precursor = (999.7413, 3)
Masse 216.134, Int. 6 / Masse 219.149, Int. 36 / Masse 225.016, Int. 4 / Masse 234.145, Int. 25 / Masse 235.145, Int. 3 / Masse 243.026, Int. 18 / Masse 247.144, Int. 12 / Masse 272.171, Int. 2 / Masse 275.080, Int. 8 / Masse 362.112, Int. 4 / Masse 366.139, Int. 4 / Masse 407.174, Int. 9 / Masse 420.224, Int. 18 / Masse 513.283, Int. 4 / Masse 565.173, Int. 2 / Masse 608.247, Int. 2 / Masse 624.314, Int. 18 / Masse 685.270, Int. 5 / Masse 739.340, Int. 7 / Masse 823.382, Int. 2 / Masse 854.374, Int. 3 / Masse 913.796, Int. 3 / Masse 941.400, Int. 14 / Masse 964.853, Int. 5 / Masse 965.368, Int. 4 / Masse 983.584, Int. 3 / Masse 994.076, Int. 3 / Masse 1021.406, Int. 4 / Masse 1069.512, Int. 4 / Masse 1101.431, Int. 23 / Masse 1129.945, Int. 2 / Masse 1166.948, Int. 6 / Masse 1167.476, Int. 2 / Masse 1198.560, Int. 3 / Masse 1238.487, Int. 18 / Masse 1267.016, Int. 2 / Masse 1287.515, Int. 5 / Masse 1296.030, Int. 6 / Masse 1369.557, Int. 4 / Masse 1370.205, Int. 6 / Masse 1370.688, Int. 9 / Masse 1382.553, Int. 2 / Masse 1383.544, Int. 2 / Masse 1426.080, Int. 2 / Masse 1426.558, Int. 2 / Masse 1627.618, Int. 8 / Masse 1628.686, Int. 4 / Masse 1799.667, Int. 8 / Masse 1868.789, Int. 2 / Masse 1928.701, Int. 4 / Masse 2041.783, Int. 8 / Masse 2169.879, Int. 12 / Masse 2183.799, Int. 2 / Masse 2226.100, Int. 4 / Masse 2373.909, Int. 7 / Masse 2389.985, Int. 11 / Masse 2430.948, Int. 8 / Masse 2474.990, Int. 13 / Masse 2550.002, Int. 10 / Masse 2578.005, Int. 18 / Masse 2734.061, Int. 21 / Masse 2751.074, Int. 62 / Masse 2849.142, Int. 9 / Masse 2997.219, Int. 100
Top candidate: FVC[Carbamidomethyl]NSGYKIEGDEEMHC[Carbamidomethyl]SDDGFWSK - very strong, 99%
Modified residues: carbamidomethylation on C3 and carbamidomethylation on C17; Elemental formula: C128H181N33O45S3; Precursor error: -1.0 ppm; Intensity explained: 82%; Backbone bonds with an ion: 18 of 24; Protein: Complement factor H (CFH, P08603); Location: 176-200; Organism: Homo sapiens; Observed mass: 2996.202 Da; Stretches of unproven order: F1-V2, N4-S5, G6-Y7, G11-D12, S24-K25
Peak identities: 2997.219 precursor, 2751.074 y23, 219.149 a2, 234.145 y2, 1101.431 y9, 2734.061 y23-NH3, 420.224 y3, 2578.005 b22, 624.314 y5, 1238.487 y10, 941.400 y8, 2169.879 y18, 247.144 b2, 2389.985 y20, 2550.002 a22, 407.174 b3, 2430.948 b21, 1627.618 y13, 1799.667 y15, 2041.783 y17, 275.080 C[Carbamidomethyl]N internal, 739.340 y6, 2373.909 b20, 1296.030 y22^2+, 216.134 y2-H2O, 964.853 y16^2+, 685.270 y11^2+, 1287.515 y22-NH3^2+, 1069.512 b9, 1928.701 y16, 1021.406 y17^2+, 362.112 C[Carbamidomethyl]NS internal, 1628.686 b14, 1198.560 b10, 994.076 precursor-NH3^3+, 854.374 y7, 608.247 b5, 1382.553 b23^2+, 1129.945 b19^2+

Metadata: Species sampled: Homo sapiens. Sample conditions: material: cerebrospinal fluid. Cleavage enzyme: trypsin. Source instrument: Q Exactive. The peak lists were processed by MaxQuant, which moves fragments of known charge to their 1+ m/z.